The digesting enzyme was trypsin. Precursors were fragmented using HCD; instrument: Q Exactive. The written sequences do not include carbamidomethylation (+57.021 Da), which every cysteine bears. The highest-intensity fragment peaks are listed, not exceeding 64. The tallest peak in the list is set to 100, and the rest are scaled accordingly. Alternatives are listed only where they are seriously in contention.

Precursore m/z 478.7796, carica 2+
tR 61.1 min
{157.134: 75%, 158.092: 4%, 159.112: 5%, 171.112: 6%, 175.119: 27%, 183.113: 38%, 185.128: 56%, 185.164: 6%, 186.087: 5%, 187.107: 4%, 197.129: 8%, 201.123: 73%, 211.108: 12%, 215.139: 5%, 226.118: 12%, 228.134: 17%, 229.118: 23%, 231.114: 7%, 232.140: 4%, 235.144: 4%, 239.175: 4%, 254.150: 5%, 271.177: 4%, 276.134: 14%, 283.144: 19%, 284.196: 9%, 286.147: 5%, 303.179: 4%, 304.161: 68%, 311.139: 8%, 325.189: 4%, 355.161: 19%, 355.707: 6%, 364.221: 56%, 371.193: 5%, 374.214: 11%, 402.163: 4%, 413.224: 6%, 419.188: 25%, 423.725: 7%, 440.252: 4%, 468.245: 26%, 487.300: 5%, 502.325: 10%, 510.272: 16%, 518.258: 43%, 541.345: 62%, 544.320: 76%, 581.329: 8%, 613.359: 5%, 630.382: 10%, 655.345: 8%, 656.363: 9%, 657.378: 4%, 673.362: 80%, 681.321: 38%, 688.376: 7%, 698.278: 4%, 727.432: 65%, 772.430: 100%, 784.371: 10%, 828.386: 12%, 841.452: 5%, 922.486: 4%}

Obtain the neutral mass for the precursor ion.
955.545 Da, calculated as (m/z − 1.00728) × 2.

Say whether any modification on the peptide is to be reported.
No modifications to list.

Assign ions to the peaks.
y1 (175.12), y2 (303.18), y3 (374.21), y4 (487.30), y5 (544.32), y6 (673.36), y7 (772.43), b2 (185.13), b3 (284.20), y1-17 (158.09), a2 (157.13), int. EGLA (371.19)

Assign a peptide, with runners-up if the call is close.
AIVEGLAQR
Posterior probability: 0.99

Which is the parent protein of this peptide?
Chaperone protein ClpB (clpB, O67588), residues 348 to 356; the same sequence is also encoded elsewhere (other genes: 1).